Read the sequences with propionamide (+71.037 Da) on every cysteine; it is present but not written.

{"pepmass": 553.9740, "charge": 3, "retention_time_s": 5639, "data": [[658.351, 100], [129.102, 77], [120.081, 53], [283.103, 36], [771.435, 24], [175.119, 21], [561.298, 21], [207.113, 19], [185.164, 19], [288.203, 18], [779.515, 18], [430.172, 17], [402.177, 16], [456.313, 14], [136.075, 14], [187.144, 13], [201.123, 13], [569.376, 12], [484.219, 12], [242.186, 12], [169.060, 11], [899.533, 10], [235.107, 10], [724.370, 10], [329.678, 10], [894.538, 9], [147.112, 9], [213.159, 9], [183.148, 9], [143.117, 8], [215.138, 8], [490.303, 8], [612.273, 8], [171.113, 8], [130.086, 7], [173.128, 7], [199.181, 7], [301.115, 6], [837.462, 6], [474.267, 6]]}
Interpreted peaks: 175.119: y1, 288.203: y2, 474.267: y4, 561.298: y5, 658.351: y6, 329.678: y6²⁺, 771.435: y7, 899.533: y8, 301.115: b3, 169.060: b2-H2O, 283.103: b3-H2O, 430.172: b4-H2O, 173.128: internal VT-CO, 187.144: internal TL-CO, 201.123: internal VT, 215.138: internal TL, 242.186: internal LK, 120.081: immonium F
Sequence: EGNFVTLKLPSGEIR
ID confidence: 0.99
Mods: none | Calculated monoisotopic mass: 1658.8992 Da | Backbone bonds with an ion: 8 of 14 | Observed mass: 1658.900 Da

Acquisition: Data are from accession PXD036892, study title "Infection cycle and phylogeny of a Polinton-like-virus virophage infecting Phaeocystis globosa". Sample conditions: method: Q Exactive HF. Protein cleavage by trypsin. The method of fragmentation was HCD.